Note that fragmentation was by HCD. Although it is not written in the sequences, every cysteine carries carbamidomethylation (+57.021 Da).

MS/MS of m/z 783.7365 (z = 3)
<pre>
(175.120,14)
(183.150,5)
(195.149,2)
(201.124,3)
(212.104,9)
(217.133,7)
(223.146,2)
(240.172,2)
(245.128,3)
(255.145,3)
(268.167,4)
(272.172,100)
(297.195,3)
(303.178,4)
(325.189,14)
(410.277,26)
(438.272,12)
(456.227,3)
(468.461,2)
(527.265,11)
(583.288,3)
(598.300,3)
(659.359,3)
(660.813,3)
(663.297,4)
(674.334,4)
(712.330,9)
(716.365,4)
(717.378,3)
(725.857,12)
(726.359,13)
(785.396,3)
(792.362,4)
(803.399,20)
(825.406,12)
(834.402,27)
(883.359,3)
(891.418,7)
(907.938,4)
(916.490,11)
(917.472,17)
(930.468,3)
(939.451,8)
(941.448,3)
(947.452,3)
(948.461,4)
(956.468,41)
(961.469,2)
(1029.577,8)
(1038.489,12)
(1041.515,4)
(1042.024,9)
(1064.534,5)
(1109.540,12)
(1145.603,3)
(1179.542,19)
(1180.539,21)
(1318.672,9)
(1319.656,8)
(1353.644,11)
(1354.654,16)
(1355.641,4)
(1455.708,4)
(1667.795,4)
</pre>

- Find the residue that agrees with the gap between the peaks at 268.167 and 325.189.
  Delta = 57.022; match: glycine (G) (residue mass 57.021).

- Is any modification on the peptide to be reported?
  Negative.

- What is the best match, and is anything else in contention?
  GPIGIPFPDHSSDILSGLNEQR (prob. 99%)

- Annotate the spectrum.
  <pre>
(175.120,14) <y1>
(183.150,5) <unassigned>
(195.149,2) <unassigned>
(201.124,3) <unassigned>
(212.104,9) <unassigned>
(217.133,7) <unassigned>
(223.146,2) <unassigned>
(240.172,2) <a3>
(245.128,3) <unassigned>
(255.145,3) <unassigned>
(268.167,4) <b3>
(272.172,100) <unassigned>
(297.195,3) <a4>
(303.178,4) <y2>
(325.189,14) <b4>
(410.277,26) <a5>
(438.272,12) <b5>
(456.227,3) <unassigned>
(468.461,2) <unassigned>
(527.265,11) <unassigned>
(583.288,3) <unassigned>
(598.300,3) <unassigned>
(659.359,3) <y5>
(660.813,3) <b13(2+)>
(663.297,4) <unassigned>
(674.334,4) <unassigned>
(712.330,9) <unassigned>
(716.365,4) <y6>
(717.378,3) <unassigned>
(725.857,12) <unassigned>
(726.359,13) <unassigned>
(785.396,3) <y7-H2O>
(792.362,4) <unassigned>
(803.399,20) <y7>
(825.406,12) <y15-H2O(2+)>
(834.402,27) <y15(2+)>
(883.359,3) <unassigned>
(891.418,7) <unassigned>
(907.938,4) <y16(2+)>
(916.490,11) <y8>
(917.472,17) <unassigned>
(930.468,3) <unassigned>
(939.451,8) <unassigned>
(941.448,3) <unassigned>
(947.452,3) <y17-H2O(2+)>
(948.461,4) <unassigned>
(956.468,41) <y17(2+)>
(961.469,2) <unassigned>
(1029.577,8) <y9>
(1038.489,12) <unassigned>
(1041.515,4) <y19(2+)>
(1042.024,9) <y19(2+)+i>
(1064.534,5) <unassigned>
(1109.540,12) <unassigned>
(1145.603,3) <unassigned>
(1179.542,19) <unassigned>
(1180.539,21) <unassigned>
(1318.672,9) <y12>
(1319.656,8) <unassigned>
(1353.644,11) <unassigned>
(1354.654,16) <unassigned>
(1355.641,4) <unassigned>
(1455.708,4) <y13>
(1667.795,4) <y15>
</pre>

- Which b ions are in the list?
  b3, b4, b5 and b13.

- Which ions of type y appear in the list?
  y1, y2, y5, y6, y7, y8, y9, y12, y13, y15, y16, y17 and y19.

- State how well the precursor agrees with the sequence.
  Using the theoretical m/z of 783.7326, one obtains an error of +4.9 ppm.

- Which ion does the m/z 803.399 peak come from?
  m/z 803.399 corresponds to y7, i.e. the last 7 residues (SGLNEQR), charge 1+.